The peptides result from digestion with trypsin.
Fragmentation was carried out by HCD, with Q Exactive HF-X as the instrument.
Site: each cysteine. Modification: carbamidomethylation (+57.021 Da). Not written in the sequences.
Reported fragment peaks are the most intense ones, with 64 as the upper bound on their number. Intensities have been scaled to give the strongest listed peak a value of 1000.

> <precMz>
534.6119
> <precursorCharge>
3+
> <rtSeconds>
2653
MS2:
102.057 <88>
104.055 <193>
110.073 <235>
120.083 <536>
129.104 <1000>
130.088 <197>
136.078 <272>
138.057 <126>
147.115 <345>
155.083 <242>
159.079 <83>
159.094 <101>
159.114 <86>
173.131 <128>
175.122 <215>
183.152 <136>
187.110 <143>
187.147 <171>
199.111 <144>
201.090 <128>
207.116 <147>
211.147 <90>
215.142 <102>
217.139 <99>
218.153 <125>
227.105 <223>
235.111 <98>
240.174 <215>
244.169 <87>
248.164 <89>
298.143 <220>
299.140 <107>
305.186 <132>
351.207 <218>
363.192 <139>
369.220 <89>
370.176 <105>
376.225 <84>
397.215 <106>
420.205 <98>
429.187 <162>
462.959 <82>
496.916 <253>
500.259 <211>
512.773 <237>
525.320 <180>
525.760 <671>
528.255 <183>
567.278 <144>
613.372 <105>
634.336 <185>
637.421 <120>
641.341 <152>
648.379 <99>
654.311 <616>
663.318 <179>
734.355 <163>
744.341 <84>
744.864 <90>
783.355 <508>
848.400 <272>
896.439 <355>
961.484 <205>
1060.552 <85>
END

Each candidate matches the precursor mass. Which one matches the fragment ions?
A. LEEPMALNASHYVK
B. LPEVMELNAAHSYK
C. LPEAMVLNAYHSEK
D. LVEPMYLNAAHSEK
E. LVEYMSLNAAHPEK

It's C: LPEAMVLNAYHSEK.

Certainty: 99%
Interpreted peaks:
m/z 102.057: imm(E)
m/z 104.055: imm(M)
m/z 110.073: imm(H)
m/z 129.104: y1-H2O
m/z 130.088: y1-NH3
m/z 136.078: imm(Y)
m/z 147.115: y1
m/z 183.152: a2
m/z 211.147: b2
m/z 298.143: PEA internal
m/z 363.192: y3
m/z 429.187: PEAM internal
m/z 496.916: y13(3+)
m/z 528.255: PEAMV internal
m/z 641.341: b6
m/z 663.318: y5
m/z 734.355: y6
m/z 744.864: y13(2+)
m/z 848.400: y7
m/z 961.484: y8
m/z 1060.552: y9